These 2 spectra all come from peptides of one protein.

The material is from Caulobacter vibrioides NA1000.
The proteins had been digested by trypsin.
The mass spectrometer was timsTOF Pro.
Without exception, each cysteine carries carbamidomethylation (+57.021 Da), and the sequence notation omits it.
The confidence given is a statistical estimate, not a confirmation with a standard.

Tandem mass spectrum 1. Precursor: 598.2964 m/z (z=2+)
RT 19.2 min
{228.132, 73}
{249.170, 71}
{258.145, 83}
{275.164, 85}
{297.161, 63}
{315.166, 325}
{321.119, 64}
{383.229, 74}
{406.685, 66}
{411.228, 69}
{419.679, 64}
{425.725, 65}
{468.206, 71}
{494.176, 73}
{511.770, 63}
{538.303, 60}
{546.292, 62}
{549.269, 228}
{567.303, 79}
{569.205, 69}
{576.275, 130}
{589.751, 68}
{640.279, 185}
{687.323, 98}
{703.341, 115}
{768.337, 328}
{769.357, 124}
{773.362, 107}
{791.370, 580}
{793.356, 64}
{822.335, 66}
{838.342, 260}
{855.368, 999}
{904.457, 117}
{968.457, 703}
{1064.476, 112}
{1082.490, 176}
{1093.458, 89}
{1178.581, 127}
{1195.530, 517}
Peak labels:
640.28 → y5
768.34 → y6
855.37 → y7
968.46 → y8
1082.49 → y9
228.13 → b2
703.34 → b6
258.15 → y2-NH3
791.37 → y7-CH4SO
838.34 → y7-NH3
419.68 → y7-NH3++
904.46 → y8-CH4SO
1064.48 → y9-H2O
411.23 → b4-NH3
538.30 → b5-H2O
315.17 → int(NLS)
494.18 → int(QM(ox)M(ox)A)
Rank 1: LNLSQM(ox)M(ox)AQK, probability 0.99

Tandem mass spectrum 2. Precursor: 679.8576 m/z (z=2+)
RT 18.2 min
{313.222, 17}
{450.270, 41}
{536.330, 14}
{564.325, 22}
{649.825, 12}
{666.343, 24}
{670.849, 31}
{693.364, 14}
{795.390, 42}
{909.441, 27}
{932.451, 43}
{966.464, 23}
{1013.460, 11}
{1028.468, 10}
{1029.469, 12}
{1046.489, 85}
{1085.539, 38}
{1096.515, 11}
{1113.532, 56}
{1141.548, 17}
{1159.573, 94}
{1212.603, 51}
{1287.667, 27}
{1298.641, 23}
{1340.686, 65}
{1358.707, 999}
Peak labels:
450.27 → y4
666.34 → y6
795.39 → y7
932.45 → y8
1046.49 → y9
1159.57 → y10
1287.67 → y11
313.22 → b3
564.33 → b5
693.36 → b6
909.44 → b8
966.46 → b9
1113.53 → b10
1212.60 → b11
1029.47 → y9-NH3
536.33 → a5
1085.54 → a10
670.85 → parent-H2O++
1358.71 → parent
Rank 1: AKINHETDGFVK, probability 0.99

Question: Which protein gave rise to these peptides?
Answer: Dihydrolipoyl dehydrogenase (CCNA_00346, A0A0H3C3C8).

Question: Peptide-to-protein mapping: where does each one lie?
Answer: LNLSQMMAQK (79-88), AKINHETDGFVK (387-398).

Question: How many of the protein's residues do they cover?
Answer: 22 of 466 residues; coverage 5%.